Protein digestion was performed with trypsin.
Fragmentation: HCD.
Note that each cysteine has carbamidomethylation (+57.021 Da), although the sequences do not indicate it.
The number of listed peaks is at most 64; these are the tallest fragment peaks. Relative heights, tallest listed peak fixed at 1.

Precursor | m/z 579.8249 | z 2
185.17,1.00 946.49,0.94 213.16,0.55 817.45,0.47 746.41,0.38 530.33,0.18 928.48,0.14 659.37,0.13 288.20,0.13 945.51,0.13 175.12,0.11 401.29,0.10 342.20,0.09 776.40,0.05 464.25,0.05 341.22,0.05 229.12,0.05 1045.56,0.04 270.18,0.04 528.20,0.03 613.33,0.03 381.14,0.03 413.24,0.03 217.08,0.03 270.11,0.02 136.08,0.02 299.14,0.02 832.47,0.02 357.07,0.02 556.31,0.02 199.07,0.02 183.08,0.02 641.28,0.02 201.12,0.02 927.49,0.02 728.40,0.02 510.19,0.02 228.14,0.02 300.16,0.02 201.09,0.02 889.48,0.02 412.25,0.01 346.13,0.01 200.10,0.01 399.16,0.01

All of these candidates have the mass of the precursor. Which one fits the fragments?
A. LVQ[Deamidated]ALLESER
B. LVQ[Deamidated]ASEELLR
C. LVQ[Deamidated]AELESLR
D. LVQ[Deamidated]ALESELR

Choice B (LVQ[Deamidated]ASEELLR). b and y ion matches: 8 for A, 12 for B, 9 for C and 9 for D.

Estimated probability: 0.99
Peak annotations:
175.12 → y1
185.17 → a2
199.07 → internal SE-H2O
201.09 → internal Q[Deamidated]A
201.12 → internal VQ[Deamidated]-CO
213.16 → b2
217.08 → internal SE
229.12 → internal VQ[Deamidated]
288.20 → y2
300.16 → internal VQ[Deamidated]A
342.20 → b3
346.13 → internal SEE
401.29 → y3
413.24 → b4
530.33 → y4
659.37 → y5
728.40 → y6-H2O
746.41 → y6
817.45 → y7
928.48 → y8-H2O
946.49 → y8
1045.56 → y9